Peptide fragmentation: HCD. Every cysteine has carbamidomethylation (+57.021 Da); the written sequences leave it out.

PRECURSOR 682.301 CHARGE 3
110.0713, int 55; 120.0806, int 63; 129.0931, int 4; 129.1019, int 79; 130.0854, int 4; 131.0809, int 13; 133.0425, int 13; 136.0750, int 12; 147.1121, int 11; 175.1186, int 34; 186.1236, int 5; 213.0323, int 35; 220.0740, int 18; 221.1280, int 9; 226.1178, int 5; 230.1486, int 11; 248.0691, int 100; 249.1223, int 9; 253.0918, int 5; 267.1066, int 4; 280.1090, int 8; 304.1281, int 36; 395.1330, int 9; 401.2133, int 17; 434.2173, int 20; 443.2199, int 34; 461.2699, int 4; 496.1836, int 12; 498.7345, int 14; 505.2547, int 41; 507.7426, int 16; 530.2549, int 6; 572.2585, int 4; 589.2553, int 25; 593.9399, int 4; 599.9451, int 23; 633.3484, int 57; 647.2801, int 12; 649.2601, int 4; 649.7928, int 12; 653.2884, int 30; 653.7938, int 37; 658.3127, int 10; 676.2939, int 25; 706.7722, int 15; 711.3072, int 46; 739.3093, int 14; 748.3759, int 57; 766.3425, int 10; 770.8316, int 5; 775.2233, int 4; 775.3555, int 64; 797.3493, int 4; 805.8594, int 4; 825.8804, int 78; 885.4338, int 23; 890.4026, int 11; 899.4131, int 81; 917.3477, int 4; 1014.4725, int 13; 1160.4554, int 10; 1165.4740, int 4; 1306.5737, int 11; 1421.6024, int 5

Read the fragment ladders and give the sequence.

In neutral form, the 3+ precursor at m/z 682.301 has a mass of 2043.881 Da.

y ions in order from the C-terminus, measured from water plus a proton (19.018):
y1 175.1186: +156.1008 = R
y3 434.2173: +259.0987 = a gap (could be C(+57.02) + V, or M + Q, in either order)
y4 505.2547: +71.0374 = A
y5 633.3484: +128.0937 = K
y6 748.3759: +115.0275 = D
y7 885.4338: +137.0579 = H
y8 1014.4725: +129.0387 = E
y10 1306.5737: +292.1012 = a gap (could be E + Y, in either order)
y11 1421.6024: +115.0287 = D
MH+ - last y ion: 623.29 = residues left unassigned

Starting from a proton (1.007), the b series reads from the N-terminus:
b2 248.0691: +247.0618 = a gap (could be C(+57.02) + S, in either order)
b3 395.1330: +147.0639 = F
b4 496.1836: +101.0506 = T
b6 739.3093: +243.1257 = a gap (could be D + K, or R + S, in either order)
b(n) 1160.4554: +421.1461 = residues left unassigned

Across the two ladders, b 496.1836 to the complement of y 1421.6024: 128.11 = K

So far the sequence reads [247.0618]FTKD[292.1012]EHDKA[259.0987]R, with masses in place of the unread parts.

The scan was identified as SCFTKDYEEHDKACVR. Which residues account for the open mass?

247.0618: SC(+57.02), 247.063 by calculation
292.1012: YE, 292.106 by calculation
259.0987: C(+57.02)V, 259.099 by calculation
Total: 2043.878 Da calculated, 2043.881 Da from the precursor.

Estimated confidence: 99%
Peak identities: Imm-H (110.0713), Imm-F (120.0806), Imm-C(cam) (133.0425), Imm-Y (136.0750), y1 (175.1186), a2 (220.0740), int. FT-CO (221.1280), int. TK (230.1486), b2 (248.0691), int. FT (249.1223), int. HD (253.0918), int. EH (267.1066), b5-NH3 2+ (304.1281), b3 (395.1330), y3 (434.2173), y7 2+ (443.2199), b4 (496.1836), y8-H2O 2+ (498.7345), y4 (505.2547), y8 2+ (507.7426), y9 2+ (572.2585), y14 3+ (599.9451), y5 (633.3484), b10 2+ (649.2601), y15 3+ (653.2884), y10 2+ (653.7938), p-H2O 3+ (676.2939), b11 2+ (706.7722), y11 2+ (711.3072), b6 (739.3093), y6 (748.3759), y12-H2O 2+ (766.3425), y12 2+ (775.3555), y13 2+ (825.8804), y7 (885.4338), y14-H2O 2+ (890.4026), y14 2+ (899.4131), y8 (1014.4725), b9 (1160.4554), y10 (1306.5737), y11 (1421.6024)